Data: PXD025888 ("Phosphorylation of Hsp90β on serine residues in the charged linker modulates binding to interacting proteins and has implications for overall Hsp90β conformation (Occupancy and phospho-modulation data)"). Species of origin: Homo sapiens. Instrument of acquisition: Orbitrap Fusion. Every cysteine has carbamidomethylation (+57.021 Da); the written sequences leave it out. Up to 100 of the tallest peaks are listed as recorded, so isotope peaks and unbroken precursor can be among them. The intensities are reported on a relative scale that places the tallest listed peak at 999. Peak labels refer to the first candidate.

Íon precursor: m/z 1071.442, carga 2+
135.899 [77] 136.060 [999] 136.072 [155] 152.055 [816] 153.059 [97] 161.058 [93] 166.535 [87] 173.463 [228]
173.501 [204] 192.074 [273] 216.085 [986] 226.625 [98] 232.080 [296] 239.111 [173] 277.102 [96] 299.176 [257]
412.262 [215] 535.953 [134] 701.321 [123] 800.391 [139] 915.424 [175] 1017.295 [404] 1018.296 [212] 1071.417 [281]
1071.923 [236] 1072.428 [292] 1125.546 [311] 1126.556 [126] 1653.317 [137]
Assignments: none
First choice: unidentified
Measured neutral mass: 2140.869 Da